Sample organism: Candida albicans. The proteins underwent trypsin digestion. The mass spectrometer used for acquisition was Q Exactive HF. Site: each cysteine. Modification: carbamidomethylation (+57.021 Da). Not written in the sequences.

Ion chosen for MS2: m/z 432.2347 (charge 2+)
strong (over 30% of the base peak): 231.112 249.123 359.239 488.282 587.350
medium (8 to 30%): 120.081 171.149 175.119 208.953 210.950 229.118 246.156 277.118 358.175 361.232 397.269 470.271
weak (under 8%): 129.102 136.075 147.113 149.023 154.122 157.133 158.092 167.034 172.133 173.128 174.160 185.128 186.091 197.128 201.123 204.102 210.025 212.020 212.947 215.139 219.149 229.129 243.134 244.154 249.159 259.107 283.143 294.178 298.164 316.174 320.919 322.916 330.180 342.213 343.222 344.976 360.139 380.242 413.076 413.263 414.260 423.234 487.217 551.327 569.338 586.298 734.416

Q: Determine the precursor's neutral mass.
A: Applying (m/z − 1.00728) × 2 yields 862.455 Da.

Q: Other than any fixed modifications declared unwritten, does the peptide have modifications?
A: No, none.

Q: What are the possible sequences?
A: EFVELAR (prob. 99%)

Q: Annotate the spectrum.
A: 120.081 is immonium F; 157.133 is internal-LA-CO; 158.092 is y1-NH3; 175.119 is y1; 185.128 is internal-LA; 201.123 is internal-VE-CO; 215.139 is internal-EL-CO; 229.118 is internal-VE; 229.129 is y2-NH3; 243.134 is internal-EL; 246.156 is y2; 249.123 is a2; 259.107 is b2-H2O; 277.118 is b2; 294.178 is y5++; 342.213 is y3-NH3; 358.175 is b3-H2O; 359.239 is y3; 470.271 is y4-H2O; 487.217 is b4-H2O; 488.282 is y4; 569.338 is y5-H2O; 587.350 is y5; 734.416 is y6